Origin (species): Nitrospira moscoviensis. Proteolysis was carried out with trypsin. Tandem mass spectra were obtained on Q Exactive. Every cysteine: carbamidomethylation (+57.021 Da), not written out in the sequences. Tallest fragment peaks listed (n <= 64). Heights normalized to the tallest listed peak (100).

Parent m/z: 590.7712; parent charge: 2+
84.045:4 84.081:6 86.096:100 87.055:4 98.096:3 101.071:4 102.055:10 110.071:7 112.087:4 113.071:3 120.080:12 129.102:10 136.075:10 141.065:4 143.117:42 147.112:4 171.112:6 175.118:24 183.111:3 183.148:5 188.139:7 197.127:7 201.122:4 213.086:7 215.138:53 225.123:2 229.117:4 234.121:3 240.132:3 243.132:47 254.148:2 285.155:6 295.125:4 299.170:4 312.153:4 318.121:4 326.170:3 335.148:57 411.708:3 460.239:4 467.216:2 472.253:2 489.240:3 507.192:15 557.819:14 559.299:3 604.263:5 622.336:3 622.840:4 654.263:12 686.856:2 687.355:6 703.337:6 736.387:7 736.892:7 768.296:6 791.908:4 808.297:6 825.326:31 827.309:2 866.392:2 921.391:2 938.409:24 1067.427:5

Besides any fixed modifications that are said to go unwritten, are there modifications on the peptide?
No, none to report.

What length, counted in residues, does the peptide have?
Peptide length = 10 residues.

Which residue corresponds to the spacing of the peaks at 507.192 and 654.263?
The gap equals 147.071 and corresponds to phenylalanine (F), which has a residue mass of 147.068.

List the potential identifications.
1) LELGNFGDCR	very high

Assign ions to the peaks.
y1+ = 175.12, y2+ = 335.15, y4+ = 507.19, y5+ = 654.26, y7+ = 825.33, y8+ = 938.41, b2+ = 243.13, y2-NH3+ = 318.12, y7-NH3+ = 808.30, y8-NH3+ = 921.39, b2-H2O+ = 225.12, a2+ = 215.14, int LG-CO = 143.12, int LG = 171.11, int LGN = 285.16, immonium E-H2O = 84.05, immonium L/I = 86.10, immonium N = 87.06, immonium E = 102.06, immonium R-NH3 = 112.09, immonium F = 120.08

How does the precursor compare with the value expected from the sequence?
Error -5.4 ppm vs. calculated m/z 590.7744.